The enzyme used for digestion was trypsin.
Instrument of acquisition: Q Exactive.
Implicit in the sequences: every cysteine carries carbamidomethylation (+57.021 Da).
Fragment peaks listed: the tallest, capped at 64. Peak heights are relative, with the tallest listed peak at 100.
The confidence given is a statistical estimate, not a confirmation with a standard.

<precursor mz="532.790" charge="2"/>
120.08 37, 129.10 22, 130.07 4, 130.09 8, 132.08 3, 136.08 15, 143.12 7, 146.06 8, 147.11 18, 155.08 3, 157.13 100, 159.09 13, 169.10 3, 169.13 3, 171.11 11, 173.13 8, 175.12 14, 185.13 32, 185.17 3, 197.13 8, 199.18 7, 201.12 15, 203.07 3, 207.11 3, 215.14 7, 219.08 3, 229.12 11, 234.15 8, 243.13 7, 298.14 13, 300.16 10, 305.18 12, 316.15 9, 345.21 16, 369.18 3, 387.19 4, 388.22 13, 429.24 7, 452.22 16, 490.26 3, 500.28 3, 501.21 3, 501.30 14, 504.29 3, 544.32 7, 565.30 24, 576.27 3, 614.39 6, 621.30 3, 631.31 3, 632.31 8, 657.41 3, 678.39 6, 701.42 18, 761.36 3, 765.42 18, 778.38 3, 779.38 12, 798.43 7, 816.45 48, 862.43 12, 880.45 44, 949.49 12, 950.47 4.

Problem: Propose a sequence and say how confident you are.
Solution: ALDSLLM(+15.99)ASK
Posterior probability: 0.99

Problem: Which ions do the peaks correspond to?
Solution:
129.10  y1-H2O
130.09  y1-NH3
147.11  y1
157.13  a2
173.13  internal SL-CO
185.13  b2
201.12  internal SL
203.07  internal DS
219.08  internal M(+15.99)A
229.12  internal LD
234.15  y2
298.14  internal LDS-H2O
300.16  b3
305.18  y3
316.15  internal LDS
369.18  b4-H2O
387.19  b4
388.22  y4-CH4SO
429.24  internal LDSL
452.22  y4
500.28  b5
501.30  y5-CH4SO
565.30  y5
678.39  y6
701.42  y7-CH4SO
765.42  y7
816.45  y8-CH4SO
862.43  y8-H2O
880.45  y8

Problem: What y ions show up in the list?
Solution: y1, y2, y3, y4, y5, y6, y7 and y8.

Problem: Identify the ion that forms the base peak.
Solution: The m/z 157.13 peak is a2, meaning the first 2 residues (AL), charge 1+, minus CO.

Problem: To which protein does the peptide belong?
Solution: 1-Cys peroxiredoxin PER1 (PER1, O04005), residues 153 to 162 (shared; other genes: 1).

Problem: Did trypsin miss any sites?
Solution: Count: 0.